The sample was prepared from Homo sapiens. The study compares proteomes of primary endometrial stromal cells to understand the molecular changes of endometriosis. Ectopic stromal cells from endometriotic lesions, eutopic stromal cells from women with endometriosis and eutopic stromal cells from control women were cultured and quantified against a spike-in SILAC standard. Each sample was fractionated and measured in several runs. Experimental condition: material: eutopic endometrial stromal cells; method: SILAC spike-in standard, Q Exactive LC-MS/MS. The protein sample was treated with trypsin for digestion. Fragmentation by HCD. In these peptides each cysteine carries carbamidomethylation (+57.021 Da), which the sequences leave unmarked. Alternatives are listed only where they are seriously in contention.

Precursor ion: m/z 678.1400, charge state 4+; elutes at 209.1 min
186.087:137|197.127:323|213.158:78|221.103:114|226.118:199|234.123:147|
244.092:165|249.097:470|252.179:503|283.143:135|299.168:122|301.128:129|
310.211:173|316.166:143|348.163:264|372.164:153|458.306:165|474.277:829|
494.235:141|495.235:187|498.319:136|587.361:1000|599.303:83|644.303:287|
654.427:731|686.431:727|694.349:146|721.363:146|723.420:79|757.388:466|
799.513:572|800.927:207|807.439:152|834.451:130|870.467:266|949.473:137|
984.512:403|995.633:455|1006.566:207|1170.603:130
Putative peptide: NELHNLLDKPQLQ(+0.98)GIPVLVLGNKR, 40% / NELHNLLDKPQ(+0.98)LQGIPVLVLGNKR, 25% / NELHNLLDKPQLQGIPVLVLGNKR at M+1, 25%
Measured neutral mass: 2708.531 Da
Marked peaks, taking the likeliest candidate:
- internal PV, 197.127
- internal VL, 213.158
- internal PQ, 226.118
- b2, 244.092
- internal IPV, 310.211
- y4, 474.277
- b4, 494.235
- y9++, 498.319
- y5, 587.361
- y6, 686.431
- b6, 721.363
- y7, 799.513
- b7, 834.451
- b8, 949.473
- y9, 995.633